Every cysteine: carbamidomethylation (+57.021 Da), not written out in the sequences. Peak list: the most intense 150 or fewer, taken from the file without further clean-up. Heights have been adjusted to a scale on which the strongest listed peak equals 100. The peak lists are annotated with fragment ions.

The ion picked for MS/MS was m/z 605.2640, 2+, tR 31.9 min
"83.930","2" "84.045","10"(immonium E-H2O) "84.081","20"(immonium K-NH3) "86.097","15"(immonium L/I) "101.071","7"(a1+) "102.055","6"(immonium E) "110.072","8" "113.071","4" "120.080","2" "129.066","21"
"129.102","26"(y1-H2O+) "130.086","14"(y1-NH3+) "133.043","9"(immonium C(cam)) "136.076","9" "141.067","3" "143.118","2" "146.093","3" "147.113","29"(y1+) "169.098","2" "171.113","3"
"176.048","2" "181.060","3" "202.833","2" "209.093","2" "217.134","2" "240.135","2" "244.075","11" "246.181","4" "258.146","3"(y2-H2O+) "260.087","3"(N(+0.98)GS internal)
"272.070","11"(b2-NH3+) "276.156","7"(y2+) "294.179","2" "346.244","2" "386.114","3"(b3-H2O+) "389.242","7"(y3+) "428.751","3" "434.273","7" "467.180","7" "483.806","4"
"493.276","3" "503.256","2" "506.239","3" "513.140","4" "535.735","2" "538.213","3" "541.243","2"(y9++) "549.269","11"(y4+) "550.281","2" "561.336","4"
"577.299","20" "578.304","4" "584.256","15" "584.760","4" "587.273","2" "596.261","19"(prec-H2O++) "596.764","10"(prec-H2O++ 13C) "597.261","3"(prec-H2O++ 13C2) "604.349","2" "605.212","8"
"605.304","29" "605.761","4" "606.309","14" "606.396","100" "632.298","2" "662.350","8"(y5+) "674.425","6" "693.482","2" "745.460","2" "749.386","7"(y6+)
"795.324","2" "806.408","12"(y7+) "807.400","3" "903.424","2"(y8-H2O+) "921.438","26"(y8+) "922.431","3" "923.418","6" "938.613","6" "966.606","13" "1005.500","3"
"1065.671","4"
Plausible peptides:
  QCN(+0.98)GSLCLEK, secure, 99%
Modified residues: deamidation on N3; Error: -2.6 ppm; Bonds covered: 9 of 9; Precursor neutral mass: 1208.513 Da; Stretches of unproven order: none

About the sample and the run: Taxonomy: Homo sapiens. Conditions of this sample: strain: U2OS; treatment: untreated; time: 0 h; extract: His10-SUMO-2 conjugate purification (denaturing). Enzymatic digestion was performed using trypsin. The peptide ions were fragmented by HCD.